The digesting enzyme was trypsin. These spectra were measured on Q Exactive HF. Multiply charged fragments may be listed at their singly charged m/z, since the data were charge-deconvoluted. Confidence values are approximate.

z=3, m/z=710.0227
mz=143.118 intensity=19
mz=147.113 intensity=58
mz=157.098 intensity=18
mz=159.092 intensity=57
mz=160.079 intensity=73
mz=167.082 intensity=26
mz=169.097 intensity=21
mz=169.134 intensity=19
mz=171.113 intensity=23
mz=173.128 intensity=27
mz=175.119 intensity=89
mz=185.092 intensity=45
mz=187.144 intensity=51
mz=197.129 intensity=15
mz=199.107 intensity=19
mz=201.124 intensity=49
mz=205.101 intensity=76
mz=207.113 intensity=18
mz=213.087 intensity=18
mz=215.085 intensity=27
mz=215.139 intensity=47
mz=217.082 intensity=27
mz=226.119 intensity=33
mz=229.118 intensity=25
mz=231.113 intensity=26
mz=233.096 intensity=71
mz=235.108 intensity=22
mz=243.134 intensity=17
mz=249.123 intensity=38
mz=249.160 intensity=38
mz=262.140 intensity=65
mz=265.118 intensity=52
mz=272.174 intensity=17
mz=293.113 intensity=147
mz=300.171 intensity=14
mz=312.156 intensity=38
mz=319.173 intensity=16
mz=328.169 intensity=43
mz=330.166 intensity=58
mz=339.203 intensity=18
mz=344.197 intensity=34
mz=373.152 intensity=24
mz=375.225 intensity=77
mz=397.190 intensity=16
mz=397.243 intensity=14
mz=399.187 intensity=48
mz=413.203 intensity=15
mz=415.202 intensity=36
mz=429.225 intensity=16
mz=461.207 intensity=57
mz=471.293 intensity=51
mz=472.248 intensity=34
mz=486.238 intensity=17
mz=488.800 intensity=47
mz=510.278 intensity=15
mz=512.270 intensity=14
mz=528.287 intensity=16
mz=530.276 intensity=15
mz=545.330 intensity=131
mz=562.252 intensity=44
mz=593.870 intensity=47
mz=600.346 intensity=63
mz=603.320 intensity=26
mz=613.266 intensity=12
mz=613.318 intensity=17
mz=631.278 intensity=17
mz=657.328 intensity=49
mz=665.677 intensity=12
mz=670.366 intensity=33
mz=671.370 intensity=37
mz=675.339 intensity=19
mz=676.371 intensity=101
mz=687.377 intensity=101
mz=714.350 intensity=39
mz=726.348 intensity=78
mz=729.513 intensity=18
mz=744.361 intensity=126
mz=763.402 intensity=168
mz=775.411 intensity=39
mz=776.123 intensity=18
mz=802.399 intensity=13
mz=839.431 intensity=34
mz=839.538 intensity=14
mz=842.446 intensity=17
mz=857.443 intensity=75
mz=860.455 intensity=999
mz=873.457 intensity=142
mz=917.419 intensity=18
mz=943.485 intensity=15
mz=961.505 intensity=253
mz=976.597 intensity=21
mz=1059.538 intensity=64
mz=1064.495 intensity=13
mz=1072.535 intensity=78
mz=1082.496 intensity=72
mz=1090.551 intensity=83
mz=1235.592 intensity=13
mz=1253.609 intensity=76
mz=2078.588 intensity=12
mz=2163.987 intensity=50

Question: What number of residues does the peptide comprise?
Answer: It contains 19 residues.

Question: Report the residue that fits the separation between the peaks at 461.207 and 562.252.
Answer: It works out to 101.045, which fits threonine (T) (residue mass 101.048).

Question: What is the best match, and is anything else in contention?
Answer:
  MTLDTLSIYETPSMGLLDK (confidence 99%)

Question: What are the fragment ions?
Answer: 143.118 (internal-GL-CO) | 147.113 (y1) | 157.098 (internal-PS-CO) | 167.082 (internal-PS-H2O) | 171.113 (internal-GL) | 173.128 (internal-LS-CO) | 185.092 (internal-PS) | 187.144 (internal-TL-CO) | 197.129 (internal-TL-H2O) | 199.107 (internal-TP) | 201.124 (internal-LS) | 205.101 (a2) | 215.085 (b2-H2O) | 215.139 (internal-TL) | 217.082 (internal-DT) | 229.118 (internal-LD) | 233.096 (b2) | 262.140 (y2) | 265.118 (internal-YE-CO) | 293.113 (internal-YE) | 312.156 (internal-TLD-H2O) | 328.169 (b3-H2O) | 330.166 (internal-TLD) | 373.152 (internal-PSMG) | 375.225 (y3) | 461.207 (b4) | 472.248 (y9-H2O++) | 486.238 (internal-PSMGL) | 545.330 (y5) | 562.252 (b5) | 657.328 (b6-H2O) | 675.339 (b6) | 676.371 (y6) | 744.361 (b7-H2O) | 763.402 (y7) | 842.446 (y8-H2O) | 857.443 (b8-H2O) | 860.455 (y8) | 943.485 (y9-H2O) | 961.505 (y9) | 1072.535 (y10-H2O) | 1090.551 (y10) | 1235.592 (y11-H2O) | 1253.609 (y11)

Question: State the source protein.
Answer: Eukaryotic translation initiation factor 3 subunit B (Eif3b, Q8JZQ9), residues 430 to 448.

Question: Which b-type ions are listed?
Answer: b2, b4, b5 and b6.